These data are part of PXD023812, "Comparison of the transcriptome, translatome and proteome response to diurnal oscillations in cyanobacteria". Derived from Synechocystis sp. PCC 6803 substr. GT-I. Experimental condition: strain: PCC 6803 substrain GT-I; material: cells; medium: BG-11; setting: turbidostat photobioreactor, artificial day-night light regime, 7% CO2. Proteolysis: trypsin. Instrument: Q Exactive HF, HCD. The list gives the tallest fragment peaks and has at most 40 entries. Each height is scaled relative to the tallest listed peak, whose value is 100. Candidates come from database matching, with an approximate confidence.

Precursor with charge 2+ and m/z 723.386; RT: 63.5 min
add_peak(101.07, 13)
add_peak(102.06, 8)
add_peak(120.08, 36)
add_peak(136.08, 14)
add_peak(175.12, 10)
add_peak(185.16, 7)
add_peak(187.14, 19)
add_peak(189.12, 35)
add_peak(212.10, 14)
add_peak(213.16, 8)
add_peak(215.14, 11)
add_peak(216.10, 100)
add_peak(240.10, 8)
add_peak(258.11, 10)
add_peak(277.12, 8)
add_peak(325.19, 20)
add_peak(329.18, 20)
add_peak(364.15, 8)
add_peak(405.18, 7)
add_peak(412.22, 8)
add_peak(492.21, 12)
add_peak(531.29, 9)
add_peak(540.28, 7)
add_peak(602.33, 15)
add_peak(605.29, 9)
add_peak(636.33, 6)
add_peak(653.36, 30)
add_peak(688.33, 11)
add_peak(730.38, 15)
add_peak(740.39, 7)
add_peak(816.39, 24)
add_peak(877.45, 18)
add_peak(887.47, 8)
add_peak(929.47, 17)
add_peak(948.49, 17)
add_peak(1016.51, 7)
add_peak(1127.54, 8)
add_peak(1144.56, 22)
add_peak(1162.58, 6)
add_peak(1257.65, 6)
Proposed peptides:
1) TNIPNISFEQIVA: 99%
Mods: none | Calculated monoisotopic mass: 1444.7562 Da | Bond coverage: 9 of 12 | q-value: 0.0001 | Source protein: Ssr1768 protein (ssr1768, P72917) | Position in protein: 53-65 | Species: Synechocystis sp. | Order not shown by the fragments: T1-N2, P4-N5, V12-A13
Peak labels:
add_peak(101.07, 13) = immonium Q
add_peak(102.06, 8) = immonium E
add_peak(120.08, 36) = immonium F
add_peak(136.08, 14) = unknown
add_peak(175.12, 10) = unknown
add_peak(185.16, 7) = internal IV-CO
add_peak(187.14, 19) = unknown
add_peak(189.12, 35) = y2
add_peak(212.10, 14) = internal PN
add_peak(213.16, 8) = internal IV
add_peak(215.14, 11) = unknown
add_peak(216.10, 100) = b2
add_peak(240.10, 8) = internal EQ-H2O
add_peak(258.11, 10) = internal EQ
add_peak(277.12, 8) = internal FE
add_peak(325.19, 20) = internal NIP
add_peak(329.18, 20) = b3
add_peak(364.15, 8) = internal SFE
add_peak(405.18, 7) = internal FEQ
add_peak(412.22, 8) = internal PNIS
add_peak(492.21, 12) = internal SFEQ
add_peak(531.29, 9) = unknown
add_peak(540.28, 7) = b5
add_peak(602.33, 15) = unknown
add_peak(605.29, 9) = unknown
add_peak(636.33, 6) = b6-NH3
add_peak(653.36, 30) = b6
add_peak(688.33, 11) = internal PNISFE
add_peak(730.38, 15) = unknown
add_peak(740.39, 7) = b7
add_peak(816.39, 24) = unknown
add_peak(877.45, 18) = unknown
add_peak(887.47, 8) = b8
add_peak(929.47, 17) = unknown
add_peak(948.49, 17) = unknown
add_peak(1016.51, 7) = b9
add_peak(1127.54, 8) = b10-NH3
add_peak(1144.56, 22) = b10
add_peak(1162.58, 6) = unknown
add_peak(1257.65, 6) = b11